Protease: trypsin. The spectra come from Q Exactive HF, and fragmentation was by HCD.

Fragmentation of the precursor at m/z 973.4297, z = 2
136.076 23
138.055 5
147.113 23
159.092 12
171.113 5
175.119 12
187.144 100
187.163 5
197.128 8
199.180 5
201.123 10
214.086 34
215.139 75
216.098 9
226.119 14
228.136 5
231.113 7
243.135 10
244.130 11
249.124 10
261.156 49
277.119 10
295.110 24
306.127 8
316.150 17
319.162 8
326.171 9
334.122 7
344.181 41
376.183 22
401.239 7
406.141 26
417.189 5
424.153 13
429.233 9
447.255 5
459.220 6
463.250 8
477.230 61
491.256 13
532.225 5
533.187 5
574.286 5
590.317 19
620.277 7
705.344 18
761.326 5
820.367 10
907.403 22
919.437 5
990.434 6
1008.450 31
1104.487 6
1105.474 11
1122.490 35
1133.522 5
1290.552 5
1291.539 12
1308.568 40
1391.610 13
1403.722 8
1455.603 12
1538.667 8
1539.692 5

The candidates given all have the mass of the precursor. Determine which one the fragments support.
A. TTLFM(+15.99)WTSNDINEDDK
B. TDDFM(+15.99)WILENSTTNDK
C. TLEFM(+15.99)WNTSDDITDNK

Option C: TLEFM(+15.99)WNTSDDITDNK. Matched b and y ions per candidate: 2 for A, 3 for B and 15 for C.

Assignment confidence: 99%
Labelled peaks:
147.113,y1
261.156,y2
376.183,y3
477.230,y4
590.317,y5
705.344,y6
820.367,y7
907.403,y8
1008.450,y9
1122.490,y10
1308.568,y11
1455.603,y12
215.139,b2
344.181,b3
491.256,b4
244.130,y2-NH3
459.220,y4-H2O
990.434,y9-H2O
1104.487,y10-H2O
1105.474,y10-NH3
1290.552,y11-H2O
1291.539,y11-NH3
1391.610,y12-CH4SO
197.128,b2-H2O
326.171,b3-H2O
574.286,b5-CH4SO
620.277,b5-H2O
187.144,a2
216.098,int NT
243.135,int LE
249.124,int EF-CO
277.119,int EF
295.110,int FM(+15.99)
306.127,int M(+15.99)W-CO
334.122,int M(+15.99)W
406.141,int EFM(+15.99)-H2O
424.153,int EFM(+15.99)
159.092,Imm-W